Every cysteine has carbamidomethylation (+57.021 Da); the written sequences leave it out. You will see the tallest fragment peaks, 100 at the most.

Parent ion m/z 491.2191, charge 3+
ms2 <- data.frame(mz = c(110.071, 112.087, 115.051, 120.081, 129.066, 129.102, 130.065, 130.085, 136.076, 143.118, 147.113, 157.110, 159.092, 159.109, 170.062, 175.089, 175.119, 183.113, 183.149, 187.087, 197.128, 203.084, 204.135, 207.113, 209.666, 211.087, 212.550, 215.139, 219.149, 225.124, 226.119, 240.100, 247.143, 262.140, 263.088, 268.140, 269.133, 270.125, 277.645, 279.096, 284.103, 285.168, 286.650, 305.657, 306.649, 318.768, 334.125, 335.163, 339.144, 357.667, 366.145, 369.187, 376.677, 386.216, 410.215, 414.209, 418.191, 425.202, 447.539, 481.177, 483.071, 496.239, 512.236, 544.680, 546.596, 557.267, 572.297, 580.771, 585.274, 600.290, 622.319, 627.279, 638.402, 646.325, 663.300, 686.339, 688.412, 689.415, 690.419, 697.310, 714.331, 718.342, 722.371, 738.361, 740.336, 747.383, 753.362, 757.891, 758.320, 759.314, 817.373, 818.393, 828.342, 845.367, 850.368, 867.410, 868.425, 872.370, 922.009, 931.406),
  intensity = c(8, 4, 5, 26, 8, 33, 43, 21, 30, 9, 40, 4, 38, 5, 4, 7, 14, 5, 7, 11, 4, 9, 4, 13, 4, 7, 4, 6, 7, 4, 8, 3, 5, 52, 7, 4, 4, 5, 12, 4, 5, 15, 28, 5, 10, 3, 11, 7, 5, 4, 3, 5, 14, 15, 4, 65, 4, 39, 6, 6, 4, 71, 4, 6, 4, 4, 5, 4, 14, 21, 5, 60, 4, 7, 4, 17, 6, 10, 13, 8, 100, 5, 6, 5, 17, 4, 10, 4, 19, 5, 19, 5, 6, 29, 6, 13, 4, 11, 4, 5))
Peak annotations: [(112.087, "immonium R-NH3"), (129.102, "y1-H2O"), (130.085, "y1-NH3"), (136.076, "immonium Y"), (147.113, "y1"), (159.092, "immonium W"), (175.089, "internal MA-CO"), (203.084, "internal MA"), (262.140, "y2"), (263.088, "internal MM"), (268.140, "b2-NH3"), (279.096, "internal YD"), (285.168, "b2"), (334.125, "internal MMA"), (357.667, "b5 2+"), (366.145, "internal MAY"), (386.216, "a3"), (414.209, "b3"), (425.202, "y3"), (481.177, "internal MAYD"), (496.239, "y4"), (572.297, "a4"), (600.290, "b4"), (627.279, "y5"), (686.339, "a5"), (697.310, "b5-NH3"), (714.331, "b5"), (758.320, "y6"), (817.373, "a6"), (828.342, "b6-NH3"), (845.367, "b6"), (872.370, "y7")]
Sequence: RQEWNMMAYDK (prob. 0.99)
PTMs: none
Chemical formula: C63H94N18O19S2
Calculated mass: 1470.6384 Da
Precursor mass error: -2.0 ppm
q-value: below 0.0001
Measured neutral mass: 1470.635 Da
Order taken from the database: R1-Q2

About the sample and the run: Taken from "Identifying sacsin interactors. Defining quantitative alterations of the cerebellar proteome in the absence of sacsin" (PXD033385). The study's record names Homo sapiens and Mus musculus. Sample conditions: strain: C57BL/6; material: cerebellum; genotype: wild type; extract: whole tissue lysate (8 M urea); method: Orbitrap Exploris 480. The proteins were cleaved with trypsin. Ion dissociation was performed by HCD.